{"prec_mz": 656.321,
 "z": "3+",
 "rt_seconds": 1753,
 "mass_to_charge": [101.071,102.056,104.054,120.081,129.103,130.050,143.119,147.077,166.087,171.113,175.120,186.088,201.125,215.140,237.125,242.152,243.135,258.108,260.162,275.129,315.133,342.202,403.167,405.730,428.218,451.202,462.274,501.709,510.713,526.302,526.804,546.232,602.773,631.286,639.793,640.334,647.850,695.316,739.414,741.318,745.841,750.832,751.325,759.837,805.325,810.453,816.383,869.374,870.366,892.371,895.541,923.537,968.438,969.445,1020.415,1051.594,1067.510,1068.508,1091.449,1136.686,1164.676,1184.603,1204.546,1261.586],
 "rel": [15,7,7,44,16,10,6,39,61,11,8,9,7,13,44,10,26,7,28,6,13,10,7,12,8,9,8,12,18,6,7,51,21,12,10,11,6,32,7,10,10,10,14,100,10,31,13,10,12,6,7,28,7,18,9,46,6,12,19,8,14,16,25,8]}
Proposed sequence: HHGQSEESQALGQEIVAF, uncertain, 45%; or HHGQSEESQAIGQEIVAF, uncertain, 45%
Neutral mass: 1965.941 Da
Peak annotations (best match): b14^2+ at 759.837 | y1 at 166.087 | b10^2+ at 546.232 | immonium F at 120.081 | y2 at 237.125 | b13^2+ at 695.316 | internal EI at 243.135 | b11 at 1204.546 | b11^2+ at 602.773 | b10 at 1091.449 | b9^2+ at 510.713 | immonium Q at 101.071 | b14-17^2+ at 751.325 | b15^2+ at 816.383 | internal EI-28 at 215.140 | internal GQE at 315.133 | b9-18^2+ at 501.709 | b12^2+ at 631.286 | internal LG at 171.113 | b7 at 805.325 | b14-18^2+ at 750.832 | internal EIV at 342.202 | internal ALG at 242.152 | internal GQ at 186.088 | b9 at 1020.415 | internal LGQE at 428.218 | immonium E at 102.056 | b7^2+ at 403.167 | internal QE at 258.108 | b2 at 275.129 | internal LG-28 at 143.119 | b8 at 892.371

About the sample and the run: Source organism: Desulfofundulus sp. TPOSR. Protease: trypsin. The peptide ions were fragmented by HCD; the mass spectrometer was Orbitrap Exploris 480.